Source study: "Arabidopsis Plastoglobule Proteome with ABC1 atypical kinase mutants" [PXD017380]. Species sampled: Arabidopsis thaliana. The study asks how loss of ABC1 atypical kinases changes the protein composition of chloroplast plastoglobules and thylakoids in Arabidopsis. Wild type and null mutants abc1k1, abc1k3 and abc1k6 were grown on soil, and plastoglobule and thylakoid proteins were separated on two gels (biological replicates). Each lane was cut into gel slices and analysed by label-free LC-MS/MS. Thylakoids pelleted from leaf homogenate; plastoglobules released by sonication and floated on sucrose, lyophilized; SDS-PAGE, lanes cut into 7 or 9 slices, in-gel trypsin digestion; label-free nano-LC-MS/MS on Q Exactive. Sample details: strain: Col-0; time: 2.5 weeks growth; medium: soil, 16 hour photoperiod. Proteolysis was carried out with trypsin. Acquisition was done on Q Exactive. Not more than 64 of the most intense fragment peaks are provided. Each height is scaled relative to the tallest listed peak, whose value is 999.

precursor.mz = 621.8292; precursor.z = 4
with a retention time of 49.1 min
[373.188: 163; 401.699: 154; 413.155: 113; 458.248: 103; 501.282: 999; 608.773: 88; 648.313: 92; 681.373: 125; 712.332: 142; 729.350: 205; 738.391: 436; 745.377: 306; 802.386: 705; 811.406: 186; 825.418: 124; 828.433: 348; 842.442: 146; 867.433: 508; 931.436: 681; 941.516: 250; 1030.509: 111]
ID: VLNMVDGVLLVVDSVEGPM(+15.99)PQTR
Confidence: 90%
Modified residues: oxidation on M19
Precursor mass error: +4.5 ppm
Cleavages seen: 10 of 22
Order taken from the database: V1-M4, V5-G7, L10-S14, P20-R23
What each peak is:
501.28	y4
648.31	y5
745.38	y6
373.19	y6 2+
802.39	y7
401.70	y7 2+
931.44	y8
1030.51	y9
458.25	b4
729.35	b7
828.43	b8
941.52	b9
681.37	y6-CH4SO
738.39	y7-CH4SO
867.43	y8-CH4SO
712.33	b7-NH3
811.41	b8-NH3